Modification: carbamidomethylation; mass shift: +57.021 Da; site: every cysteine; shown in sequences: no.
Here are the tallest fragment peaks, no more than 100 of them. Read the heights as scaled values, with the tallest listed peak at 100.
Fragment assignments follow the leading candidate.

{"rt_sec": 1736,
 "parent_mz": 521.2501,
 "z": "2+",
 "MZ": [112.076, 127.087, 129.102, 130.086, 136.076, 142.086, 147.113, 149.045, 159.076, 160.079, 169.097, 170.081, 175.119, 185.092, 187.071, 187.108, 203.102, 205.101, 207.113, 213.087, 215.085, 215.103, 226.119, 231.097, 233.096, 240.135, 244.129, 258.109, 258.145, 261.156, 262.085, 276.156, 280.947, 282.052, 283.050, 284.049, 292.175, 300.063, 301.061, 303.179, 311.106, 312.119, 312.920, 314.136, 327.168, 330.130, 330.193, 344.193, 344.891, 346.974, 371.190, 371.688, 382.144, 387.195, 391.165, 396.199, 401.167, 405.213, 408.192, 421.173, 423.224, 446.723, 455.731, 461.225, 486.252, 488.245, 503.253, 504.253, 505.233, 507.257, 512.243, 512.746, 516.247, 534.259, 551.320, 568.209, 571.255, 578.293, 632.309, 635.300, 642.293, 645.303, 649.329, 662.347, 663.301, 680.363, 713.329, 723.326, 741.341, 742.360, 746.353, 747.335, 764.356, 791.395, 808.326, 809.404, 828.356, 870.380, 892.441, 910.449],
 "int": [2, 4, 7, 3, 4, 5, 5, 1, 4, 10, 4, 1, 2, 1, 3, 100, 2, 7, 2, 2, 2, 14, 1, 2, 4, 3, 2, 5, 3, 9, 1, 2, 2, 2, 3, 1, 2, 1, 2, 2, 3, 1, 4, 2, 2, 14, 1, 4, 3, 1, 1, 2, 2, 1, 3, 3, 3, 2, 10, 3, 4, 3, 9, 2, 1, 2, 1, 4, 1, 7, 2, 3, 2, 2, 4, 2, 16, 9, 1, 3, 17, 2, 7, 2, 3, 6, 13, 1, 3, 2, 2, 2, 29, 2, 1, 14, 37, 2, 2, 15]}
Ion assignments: 147.11 y1+; 276.16 y2+; 423.22 y3+; 551.32 y4+; 680.36 y5+; 809.40 y6+; 910.45 y7+; 455.73 y7++; 233.10 b2+; 129.10 y1-H2O+; 130.09 y1-NH3+; 258.15 y2-H2O+; 405.21 y3-H2O+; 662.35 y5-H2O+; 791.40 y6-H2O+; 396.20 y6-H2O++; 892.44 y7-H2O+; 446.72 y7-H2O++; 215.09 b2-H2O+; 205.10 a2+; 512.24 p-H2O++
Leading candidate: MTEEKFEK
Chance of being right: 0.99
Monoisotopic mass: 1040.4848 Da
Probable co-eluting peptide: DVDAAYM(+15.99)NK [z=2] - 215.10 b2+; 261.16 y2+; 330.13 b3+; 401.17 b4+; 408.19 y3+; 571.26 y4+; 642.29 y5+; 713.33 y6+; 828.36 y7+

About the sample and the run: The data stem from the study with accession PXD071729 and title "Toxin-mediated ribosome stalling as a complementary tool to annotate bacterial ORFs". The biological material was derived from Mycobacterium tuberculosis H37Rv. Peptides were produced with trypsin as the protease. The data come from Orbitrap Eclipse.